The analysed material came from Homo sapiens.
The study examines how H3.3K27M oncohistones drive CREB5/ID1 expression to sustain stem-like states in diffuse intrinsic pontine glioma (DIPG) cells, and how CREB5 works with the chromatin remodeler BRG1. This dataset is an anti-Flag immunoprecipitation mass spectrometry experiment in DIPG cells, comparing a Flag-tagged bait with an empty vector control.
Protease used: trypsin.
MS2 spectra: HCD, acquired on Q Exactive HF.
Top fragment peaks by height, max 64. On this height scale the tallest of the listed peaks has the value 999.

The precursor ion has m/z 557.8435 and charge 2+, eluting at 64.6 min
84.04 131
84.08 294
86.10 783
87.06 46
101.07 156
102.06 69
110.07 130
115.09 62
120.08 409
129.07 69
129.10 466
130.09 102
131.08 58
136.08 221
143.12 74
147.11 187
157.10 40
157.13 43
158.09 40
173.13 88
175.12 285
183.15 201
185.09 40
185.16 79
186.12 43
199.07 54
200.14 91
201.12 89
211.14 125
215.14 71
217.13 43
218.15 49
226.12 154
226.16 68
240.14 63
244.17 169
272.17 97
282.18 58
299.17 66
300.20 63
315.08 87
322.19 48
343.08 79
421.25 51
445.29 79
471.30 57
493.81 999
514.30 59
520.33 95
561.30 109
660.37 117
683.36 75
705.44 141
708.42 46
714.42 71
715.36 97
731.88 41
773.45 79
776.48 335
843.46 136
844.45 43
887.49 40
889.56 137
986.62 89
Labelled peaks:
| m/z | ion |
|---|---|
| 175.12 | y1+ |
| 322.19 | y2+ |
| 421.25 | y3+ |
| 520.33 | y4+ |
| 705.44 | y5+ |
| 776.48 | y6+ |
| 889.56 | y7+ |
| 445.29 | y7++ |
| 986.62 | y8+ |
| 493.81 | y8++ |
| 129.07 | b2+ |
| 226.12 | b3+ |
| 158.09 | y1-NH3+ |
| 101.07 | a2+ |
| 183.15 | int(PL-CO) |
| 211.14 | int(PL) |
| 282.18 | int(APL) |
| 86.10 | L/I immonium |
| 120.08 | F immonium |
Sequence: GAPLAK[+57.0215]VVFR, probability 75%
Observed mass: 1113.672 Da